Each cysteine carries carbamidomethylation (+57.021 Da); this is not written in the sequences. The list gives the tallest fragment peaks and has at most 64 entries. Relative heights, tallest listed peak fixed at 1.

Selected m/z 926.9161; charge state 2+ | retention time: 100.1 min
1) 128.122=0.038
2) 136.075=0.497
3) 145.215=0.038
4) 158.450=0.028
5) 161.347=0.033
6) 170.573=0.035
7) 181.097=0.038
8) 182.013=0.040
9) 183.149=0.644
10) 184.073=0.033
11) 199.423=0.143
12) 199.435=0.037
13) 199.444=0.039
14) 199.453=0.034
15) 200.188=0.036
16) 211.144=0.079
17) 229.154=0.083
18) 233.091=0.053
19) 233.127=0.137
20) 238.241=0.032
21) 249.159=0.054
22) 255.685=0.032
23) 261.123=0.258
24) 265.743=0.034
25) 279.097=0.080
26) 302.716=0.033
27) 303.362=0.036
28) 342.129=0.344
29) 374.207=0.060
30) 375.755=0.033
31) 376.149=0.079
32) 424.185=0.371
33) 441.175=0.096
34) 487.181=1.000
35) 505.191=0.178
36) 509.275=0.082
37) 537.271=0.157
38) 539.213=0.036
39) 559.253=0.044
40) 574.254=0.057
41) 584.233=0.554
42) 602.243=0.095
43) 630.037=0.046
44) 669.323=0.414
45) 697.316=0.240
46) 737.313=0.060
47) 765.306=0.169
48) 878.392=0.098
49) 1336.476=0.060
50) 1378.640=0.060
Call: [Gln->pyro-Glu]-QPYDPIYPEDPYYLP (90%)
Formula: C91H117N15O27 | Calculated mass: 1851.8243 Da | Precursor mass error: -3.6 ppm | Matched intensity: 65% | Cleavages seen: 4 of 14 | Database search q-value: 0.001 | From protein: DIF_9 (Q1WMM8) | Location: 179-193 | Residues whose order the peaks leave open: Q1-D4, Y7-Y13, L14-P15
What each peak is:
- 487.181: b4+
- 584.233: b5+
- 136.075: imm Y
- 669.323: a6+
- 424.185: int(PYY)
- 342.129: int(PED)
- 697.316: b6+
- 505.191: int(YPED)
- 765.306: int(PEDPYY)
- 537.271: y4-H2O+
- 878.392: y7-H2O+
- 602.243: int(PEDPY)
- 229.154: y2+
- 211.144: y2-H2O+
- 376.149: int(PYD)
- 374.207: y3-H2O+
- 181.097: a2+
- 539.213: int(DPYY)

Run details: The sample comes from Schistosoma mansoni. Sample details: material: esophageal fragment of adult worm; time: adult, 45 days after mouse infection. Digestion: trypsin. Spectrometer: Q Exactive HF.